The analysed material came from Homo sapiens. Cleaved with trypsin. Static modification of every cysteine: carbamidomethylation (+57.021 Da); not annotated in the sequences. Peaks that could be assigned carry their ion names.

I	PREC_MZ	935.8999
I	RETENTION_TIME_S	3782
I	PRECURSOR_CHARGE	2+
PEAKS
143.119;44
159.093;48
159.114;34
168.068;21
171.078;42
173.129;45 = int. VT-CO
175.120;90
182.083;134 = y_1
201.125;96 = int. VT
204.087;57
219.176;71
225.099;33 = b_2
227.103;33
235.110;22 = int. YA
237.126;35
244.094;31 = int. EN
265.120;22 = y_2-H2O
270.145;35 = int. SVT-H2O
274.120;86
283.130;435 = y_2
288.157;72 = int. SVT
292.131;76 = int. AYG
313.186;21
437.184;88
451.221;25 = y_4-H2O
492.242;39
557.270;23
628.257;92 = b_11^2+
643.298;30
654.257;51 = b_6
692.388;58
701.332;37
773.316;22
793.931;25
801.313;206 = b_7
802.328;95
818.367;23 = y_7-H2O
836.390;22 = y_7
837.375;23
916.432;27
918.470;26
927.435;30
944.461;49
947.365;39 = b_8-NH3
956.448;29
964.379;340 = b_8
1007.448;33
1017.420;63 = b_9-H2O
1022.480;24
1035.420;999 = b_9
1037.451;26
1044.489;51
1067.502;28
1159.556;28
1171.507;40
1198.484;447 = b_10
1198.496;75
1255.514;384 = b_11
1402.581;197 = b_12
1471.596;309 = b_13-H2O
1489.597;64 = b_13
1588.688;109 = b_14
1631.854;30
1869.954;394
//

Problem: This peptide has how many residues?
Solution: The peptide is 16 residues long.

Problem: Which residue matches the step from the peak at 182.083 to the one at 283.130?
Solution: The distance between the peaks is 101.047, which fits the residue mass of threonine (T), 101.048.

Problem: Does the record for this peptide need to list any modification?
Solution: None to report.

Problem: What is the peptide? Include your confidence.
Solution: HSGEENFYAYGFSVTY
Probability correct: 0.99

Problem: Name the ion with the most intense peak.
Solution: That peak, m/z 1035.420, is b_9: the first 9 residues (HSGEENFYA), charge 1+.

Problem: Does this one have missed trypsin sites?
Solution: None.

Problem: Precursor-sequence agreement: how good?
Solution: Compared with the calculated m/z (935.8996), the error amounts to +0.3 ppm.